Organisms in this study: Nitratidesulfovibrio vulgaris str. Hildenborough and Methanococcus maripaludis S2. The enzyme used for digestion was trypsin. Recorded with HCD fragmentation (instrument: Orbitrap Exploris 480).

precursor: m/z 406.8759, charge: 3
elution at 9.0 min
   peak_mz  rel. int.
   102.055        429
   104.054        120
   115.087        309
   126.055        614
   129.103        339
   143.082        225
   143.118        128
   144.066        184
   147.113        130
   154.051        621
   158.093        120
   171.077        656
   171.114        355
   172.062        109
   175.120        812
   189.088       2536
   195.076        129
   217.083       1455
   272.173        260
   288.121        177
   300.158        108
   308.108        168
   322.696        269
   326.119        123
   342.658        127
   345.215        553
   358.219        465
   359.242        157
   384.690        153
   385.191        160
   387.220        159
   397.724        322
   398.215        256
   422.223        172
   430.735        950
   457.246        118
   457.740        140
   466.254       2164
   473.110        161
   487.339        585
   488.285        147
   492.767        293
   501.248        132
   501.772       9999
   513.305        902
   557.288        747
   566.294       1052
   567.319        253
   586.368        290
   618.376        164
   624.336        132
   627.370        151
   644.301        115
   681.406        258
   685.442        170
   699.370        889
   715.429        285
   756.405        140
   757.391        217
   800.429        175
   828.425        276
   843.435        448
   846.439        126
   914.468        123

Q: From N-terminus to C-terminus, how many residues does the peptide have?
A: Residue count: 11.

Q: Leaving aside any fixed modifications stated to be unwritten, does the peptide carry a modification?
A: Negative.

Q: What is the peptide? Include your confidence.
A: SEAASERELAR 0.99

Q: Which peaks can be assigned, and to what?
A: 175.120 -> y1, 359.242 -> y3, 488.285 -> y4, 322.696 -> y5²⁺, 387.220 -> y6²⁺, 430.735 -> y7²⁺, 466.254 -> y8²⁺, 501.772 -> y9²⁺, 566.294 -> y10²⁺, 217.083 -> b2, 288.121 -> b3, 158.093 -> y1-NH3, 756.405 -> y6-NH3, 843.435 -> y7-NH3, 422.223 -> y7-NH3²⁺, 914.468 -> y8-NH3, 457.246 -> y8-H2O²⁺, 457.740 -> y8-NH3²⁺, 492.767 -> y9-H2O²⁺, 557.288 -> y10-H2O²⁺, 189.088 -> a2, 115.087 -> int(AA-CO), 143.082 -> int(AA), 102.055 -> immonium E
Further peaks fit a co-eluting peptide: LGEPAPTK, 2+, precursor 406.73. Ions: 147.113 -> y1, 171.114 -> b2, 300.158 -> b3, 345.215 -> y3, 513.305 -> y5, 699.370 -> y7